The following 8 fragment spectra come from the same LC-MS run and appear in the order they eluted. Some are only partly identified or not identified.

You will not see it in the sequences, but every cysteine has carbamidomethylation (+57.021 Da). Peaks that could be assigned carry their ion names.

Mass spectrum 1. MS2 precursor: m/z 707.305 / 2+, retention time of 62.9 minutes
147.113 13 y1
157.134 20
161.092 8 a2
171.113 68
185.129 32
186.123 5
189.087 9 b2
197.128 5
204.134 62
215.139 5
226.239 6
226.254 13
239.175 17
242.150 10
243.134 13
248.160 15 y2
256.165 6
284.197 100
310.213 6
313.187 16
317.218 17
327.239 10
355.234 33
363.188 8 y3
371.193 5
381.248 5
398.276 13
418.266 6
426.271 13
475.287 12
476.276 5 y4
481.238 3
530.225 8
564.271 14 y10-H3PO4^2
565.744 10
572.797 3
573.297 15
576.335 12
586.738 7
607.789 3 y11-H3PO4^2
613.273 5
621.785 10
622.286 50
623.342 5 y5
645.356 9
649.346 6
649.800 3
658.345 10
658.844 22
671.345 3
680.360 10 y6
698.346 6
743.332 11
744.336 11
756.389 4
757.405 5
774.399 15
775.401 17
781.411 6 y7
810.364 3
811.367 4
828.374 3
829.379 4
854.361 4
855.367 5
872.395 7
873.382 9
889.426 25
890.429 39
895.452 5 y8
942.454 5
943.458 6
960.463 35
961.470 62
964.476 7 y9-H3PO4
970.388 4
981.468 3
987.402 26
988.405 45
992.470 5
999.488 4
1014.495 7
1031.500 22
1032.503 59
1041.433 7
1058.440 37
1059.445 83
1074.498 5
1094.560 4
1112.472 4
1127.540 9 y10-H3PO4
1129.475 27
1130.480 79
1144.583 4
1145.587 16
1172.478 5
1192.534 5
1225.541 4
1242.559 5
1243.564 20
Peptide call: TSYS[+79.9663]NTGFLDTK (0.90)
PTMs: phosphorylation on S4; Monoisotopic mass: 1412.5861 Da; Residues whose order the peaks leave open: T1-S2, Y3-S4

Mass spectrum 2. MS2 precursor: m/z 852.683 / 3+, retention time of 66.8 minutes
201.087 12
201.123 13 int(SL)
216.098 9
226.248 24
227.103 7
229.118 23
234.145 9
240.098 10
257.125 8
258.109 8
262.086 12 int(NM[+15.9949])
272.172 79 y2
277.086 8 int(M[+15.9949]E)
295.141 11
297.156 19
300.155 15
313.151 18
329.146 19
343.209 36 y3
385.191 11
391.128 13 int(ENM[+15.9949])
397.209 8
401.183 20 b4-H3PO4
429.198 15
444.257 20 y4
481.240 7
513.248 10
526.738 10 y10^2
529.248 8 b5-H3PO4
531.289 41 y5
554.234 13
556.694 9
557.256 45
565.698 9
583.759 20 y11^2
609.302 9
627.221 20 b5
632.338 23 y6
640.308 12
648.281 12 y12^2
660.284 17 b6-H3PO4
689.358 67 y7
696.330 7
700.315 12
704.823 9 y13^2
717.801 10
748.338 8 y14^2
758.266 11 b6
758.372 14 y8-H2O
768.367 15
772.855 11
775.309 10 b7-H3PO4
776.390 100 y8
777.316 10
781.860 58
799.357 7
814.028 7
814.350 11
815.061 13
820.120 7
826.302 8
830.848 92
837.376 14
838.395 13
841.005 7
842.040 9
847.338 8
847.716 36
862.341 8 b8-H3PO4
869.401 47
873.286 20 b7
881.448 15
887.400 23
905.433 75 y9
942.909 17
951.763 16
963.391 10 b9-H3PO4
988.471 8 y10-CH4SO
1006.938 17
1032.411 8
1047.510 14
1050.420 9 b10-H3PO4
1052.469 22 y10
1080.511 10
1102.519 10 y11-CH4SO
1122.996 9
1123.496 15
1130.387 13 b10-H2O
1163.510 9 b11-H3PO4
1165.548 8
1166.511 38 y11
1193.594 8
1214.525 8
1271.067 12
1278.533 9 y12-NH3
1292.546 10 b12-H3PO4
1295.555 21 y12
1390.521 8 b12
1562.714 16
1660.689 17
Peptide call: AM[+15.9949]S[+79.9663]LQMDSTSLENM[+15.9949]ESGTSTAPR (0.90); AMS[+79.9663]LQM[+15.9949]DSTSLENM[+15.9949]ESGTSTAPR (0.10)
Positional isomers that this scan does not fully resolve.
PTMs: oxidation on M2, phosphorylation on S3 and oxidation on M14; Monoisotopic mass: 2555.0227 Da; Residues whose order the peaks leave open: A1-Q5, S8-T9, P22-R23

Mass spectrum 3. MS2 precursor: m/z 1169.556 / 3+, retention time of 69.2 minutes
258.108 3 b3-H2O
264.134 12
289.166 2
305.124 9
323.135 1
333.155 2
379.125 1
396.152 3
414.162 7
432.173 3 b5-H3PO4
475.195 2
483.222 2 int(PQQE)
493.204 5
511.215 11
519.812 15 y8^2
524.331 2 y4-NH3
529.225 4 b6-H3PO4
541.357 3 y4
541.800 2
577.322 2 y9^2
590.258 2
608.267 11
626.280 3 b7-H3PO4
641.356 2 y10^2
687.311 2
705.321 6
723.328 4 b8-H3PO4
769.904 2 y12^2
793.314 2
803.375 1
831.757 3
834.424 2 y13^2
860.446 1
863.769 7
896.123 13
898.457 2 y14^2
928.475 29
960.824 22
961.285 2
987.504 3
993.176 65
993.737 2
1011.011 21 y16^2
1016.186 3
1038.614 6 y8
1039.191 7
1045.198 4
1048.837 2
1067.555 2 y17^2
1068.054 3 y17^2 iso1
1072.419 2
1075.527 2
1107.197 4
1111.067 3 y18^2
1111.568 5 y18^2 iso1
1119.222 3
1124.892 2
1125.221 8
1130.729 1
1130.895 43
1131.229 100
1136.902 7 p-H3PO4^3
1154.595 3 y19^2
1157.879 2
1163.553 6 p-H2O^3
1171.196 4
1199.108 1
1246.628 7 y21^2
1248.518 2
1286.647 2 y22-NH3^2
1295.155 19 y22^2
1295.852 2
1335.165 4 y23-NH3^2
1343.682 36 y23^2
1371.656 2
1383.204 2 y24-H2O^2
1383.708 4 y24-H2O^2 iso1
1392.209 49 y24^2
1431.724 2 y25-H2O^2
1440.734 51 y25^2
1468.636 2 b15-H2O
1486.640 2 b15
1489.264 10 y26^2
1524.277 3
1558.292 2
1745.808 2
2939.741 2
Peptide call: STSSS[+79.9663]PPPPPPSSSLPQQEQEQDQQQLPLRR (0.45); STSS[+79.9663]SPPPPPPSSSLPQQEQEQDQQQLPLRR (0.20); S[+79.9663]TSSSPPPPPPSSSLPQQEQEQDQQQLPLRR (0.15); STS[+79.9663]SSPPPPPPSSSLPQQEQEQDQQQLPLRR (0.10)
Positional isomers that this scan does not fully resolve.

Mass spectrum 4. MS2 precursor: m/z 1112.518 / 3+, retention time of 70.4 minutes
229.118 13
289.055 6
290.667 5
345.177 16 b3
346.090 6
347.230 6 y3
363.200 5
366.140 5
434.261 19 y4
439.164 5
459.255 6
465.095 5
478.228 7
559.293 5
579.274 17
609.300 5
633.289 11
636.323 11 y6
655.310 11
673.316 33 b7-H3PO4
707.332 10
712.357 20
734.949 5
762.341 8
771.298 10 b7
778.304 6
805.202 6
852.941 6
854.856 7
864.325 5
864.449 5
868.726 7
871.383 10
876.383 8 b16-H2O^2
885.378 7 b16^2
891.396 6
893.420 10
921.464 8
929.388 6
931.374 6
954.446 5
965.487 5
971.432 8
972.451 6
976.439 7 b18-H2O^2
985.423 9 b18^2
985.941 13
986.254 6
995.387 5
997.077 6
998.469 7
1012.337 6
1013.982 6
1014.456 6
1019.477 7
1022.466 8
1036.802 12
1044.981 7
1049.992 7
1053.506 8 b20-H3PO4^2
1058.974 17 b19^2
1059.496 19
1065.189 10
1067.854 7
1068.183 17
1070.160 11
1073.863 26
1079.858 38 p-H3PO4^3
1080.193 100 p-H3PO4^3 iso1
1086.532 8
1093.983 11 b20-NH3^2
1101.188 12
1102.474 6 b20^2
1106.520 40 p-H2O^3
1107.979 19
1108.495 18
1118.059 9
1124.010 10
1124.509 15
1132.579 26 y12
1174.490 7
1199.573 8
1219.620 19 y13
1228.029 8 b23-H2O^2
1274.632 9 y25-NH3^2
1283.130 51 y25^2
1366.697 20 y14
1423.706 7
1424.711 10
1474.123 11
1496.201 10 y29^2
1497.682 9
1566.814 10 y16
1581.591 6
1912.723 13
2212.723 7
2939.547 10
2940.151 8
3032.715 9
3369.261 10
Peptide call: KTDGS[+79.9663]TTPAYAHGQHHSIFSPATGAVSDSSLK (0.50); KTDGSTT[+79.9663]PAYAHGQHHSIFSPATGAVSDSSLK (0.30); KTDGST[+79.9663]TPAYAHGQHHSIFSPATGAVSDSSLK (0.10); another sequence or form (0.10)
Positional isomers that this scan does not fully resolve.
Protein match: Phosphoenolpyruvate carboxykinase (ATP) 1 (PCK1, Q9T074)

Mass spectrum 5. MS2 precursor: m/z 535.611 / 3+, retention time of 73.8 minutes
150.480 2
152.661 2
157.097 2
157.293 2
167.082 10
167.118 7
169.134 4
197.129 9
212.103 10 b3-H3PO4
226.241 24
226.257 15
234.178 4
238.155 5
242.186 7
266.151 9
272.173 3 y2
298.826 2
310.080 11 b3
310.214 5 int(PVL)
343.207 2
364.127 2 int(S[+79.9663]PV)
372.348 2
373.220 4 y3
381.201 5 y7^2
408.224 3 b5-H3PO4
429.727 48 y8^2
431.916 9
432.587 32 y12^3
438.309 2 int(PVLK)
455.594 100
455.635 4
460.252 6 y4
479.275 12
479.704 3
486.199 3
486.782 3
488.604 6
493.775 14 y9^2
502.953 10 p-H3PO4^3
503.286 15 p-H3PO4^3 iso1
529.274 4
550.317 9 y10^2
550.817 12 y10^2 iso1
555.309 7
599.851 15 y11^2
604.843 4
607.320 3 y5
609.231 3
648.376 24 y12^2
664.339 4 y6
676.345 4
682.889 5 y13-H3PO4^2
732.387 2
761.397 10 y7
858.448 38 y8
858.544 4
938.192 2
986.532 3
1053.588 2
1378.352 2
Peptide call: AAS[+79.9663]PVLKPPGFSTPR (0.99)
PTMs: phosphorylation on S3; Monoisotopic mass: 1603.8123 Da; Residues whose order the peaks leave open: A1-S3, P14-R15

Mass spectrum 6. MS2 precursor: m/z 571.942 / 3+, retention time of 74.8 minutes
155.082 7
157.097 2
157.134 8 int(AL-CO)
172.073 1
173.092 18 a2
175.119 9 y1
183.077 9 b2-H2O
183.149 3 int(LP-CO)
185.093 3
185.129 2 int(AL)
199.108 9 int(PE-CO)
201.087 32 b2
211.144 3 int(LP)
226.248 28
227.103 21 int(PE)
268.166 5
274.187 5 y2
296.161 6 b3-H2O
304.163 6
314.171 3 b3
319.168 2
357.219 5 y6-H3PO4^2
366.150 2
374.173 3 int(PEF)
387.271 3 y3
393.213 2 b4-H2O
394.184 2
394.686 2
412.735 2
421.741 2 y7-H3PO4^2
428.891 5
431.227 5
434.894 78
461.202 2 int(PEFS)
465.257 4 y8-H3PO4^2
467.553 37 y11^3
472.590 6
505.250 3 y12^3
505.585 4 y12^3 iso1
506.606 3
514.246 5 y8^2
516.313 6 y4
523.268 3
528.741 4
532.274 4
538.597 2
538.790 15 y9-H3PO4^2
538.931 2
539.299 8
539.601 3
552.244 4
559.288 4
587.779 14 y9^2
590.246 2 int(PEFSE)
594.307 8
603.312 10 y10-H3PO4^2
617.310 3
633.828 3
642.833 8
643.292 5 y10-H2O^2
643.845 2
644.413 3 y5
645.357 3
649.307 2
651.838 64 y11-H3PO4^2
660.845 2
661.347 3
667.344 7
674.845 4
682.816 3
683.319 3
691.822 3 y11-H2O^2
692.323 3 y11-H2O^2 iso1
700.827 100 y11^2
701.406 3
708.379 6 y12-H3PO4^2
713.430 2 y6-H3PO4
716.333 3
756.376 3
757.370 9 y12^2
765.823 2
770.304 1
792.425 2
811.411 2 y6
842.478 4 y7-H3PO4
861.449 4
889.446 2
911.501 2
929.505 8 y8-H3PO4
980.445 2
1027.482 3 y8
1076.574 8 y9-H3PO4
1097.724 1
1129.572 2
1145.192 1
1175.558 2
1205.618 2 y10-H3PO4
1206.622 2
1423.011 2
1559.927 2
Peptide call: EALPEFSES[+79.9663]KEIVR (0.99)
PTMs: phosphorylation on S9; Monoisotopic mass: 1712.8022 Da; Residues whose order the peaks leave open: E1-A2, P4-E5, S7-E8

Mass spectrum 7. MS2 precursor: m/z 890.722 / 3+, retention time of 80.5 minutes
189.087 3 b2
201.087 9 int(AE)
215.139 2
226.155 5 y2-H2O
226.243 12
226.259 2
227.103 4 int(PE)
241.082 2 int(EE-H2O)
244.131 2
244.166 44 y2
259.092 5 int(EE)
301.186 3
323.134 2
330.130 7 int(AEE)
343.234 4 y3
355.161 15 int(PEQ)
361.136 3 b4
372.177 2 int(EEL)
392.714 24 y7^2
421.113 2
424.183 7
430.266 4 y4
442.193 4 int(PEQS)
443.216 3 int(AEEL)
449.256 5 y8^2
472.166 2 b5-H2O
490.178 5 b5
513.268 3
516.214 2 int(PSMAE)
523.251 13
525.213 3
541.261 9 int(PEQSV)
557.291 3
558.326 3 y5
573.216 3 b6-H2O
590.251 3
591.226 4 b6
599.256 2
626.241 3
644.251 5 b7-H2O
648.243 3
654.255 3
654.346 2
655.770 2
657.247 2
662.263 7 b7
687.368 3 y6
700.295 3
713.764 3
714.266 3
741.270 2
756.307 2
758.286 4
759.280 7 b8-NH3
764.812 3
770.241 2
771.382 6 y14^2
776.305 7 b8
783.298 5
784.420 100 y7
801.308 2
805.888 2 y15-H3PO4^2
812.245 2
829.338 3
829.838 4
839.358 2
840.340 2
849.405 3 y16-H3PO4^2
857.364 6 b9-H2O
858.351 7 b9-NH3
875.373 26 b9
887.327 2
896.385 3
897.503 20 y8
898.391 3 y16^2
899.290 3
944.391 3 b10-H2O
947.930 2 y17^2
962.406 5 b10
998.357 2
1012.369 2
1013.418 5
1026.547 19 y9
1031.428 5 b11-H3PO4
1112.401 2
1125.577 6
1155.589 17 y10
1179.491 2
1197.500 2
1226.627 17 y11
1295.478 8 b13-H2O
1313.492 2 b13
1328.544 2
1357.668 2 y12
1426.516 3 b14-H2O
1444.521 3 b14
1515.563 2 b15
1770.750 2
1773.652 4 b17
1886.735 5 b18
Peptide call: TSGDETANVSS[+79.9663]PSMAEELPEQSVPK (0.99)
PTMs: phosphorylation on S11; Monoisotopic mass: 2669.1415 Da; Residues whose order the peaks leave open: T1-S2, G3-D4, P12-S13, P24-K25

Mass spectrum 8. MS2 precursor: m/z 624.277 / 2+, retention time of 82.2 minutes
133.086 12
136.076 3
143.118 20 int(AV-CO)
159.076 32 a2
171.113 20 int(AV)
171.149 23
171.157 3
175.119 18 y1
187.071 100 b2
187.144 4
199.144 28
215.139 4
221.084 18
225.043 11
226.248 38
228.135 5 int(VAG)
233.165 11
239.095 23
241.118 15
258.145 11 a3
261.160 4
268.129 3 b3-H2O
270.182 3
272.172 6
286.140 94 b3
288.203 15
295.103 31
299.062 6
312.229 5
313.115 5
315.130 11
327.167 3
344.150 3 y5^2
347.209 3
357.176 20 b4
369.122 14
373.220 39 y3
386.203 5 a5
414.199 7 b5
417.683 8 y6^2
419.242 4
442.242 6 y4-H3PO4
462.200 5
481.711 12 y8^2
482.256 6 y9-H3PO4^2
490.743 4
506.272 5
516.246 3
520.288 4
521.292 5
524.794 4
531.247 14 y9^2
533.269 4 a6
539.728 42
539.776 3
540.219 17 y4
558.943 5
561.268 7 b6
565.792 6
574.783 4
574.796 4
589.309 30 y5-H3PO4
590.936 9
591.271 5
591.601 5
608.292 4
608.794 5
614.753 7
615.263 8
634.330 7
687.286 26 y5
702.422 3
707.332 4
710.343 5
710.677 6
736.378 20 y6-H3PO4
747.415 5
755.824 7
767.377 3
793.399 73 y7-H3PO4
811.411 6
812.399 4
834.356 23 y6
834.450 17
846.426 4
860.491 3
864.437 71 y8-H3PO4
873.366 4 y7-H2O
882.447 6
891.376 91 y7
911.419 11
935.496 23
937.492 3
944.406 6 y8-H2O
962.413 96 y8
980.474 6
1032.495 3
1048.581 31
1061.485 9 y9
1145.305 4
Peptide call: DAVAGFFS[+79.9663]PTR (0.99)
PTMs: phosphorylation on S8; Monoisotopic mass: 1246.5384 Da; Residues whose order the peaks leave open: D1-A2, P9-T10

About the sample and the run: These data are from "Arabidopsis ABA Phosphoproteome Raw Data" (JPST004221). The sample derives from Arabidopsis thaliana. Sample conditions: strain: Col-0; genotype: wild type; material: root; treatment: abscisic acid (ABA); dose: 50 µM; time: 0 min; extract: phosphopeptide enrichment (HAMMOC). Peptides were produced with trypsin as the protease. Acquired on Q Exactive with HCD.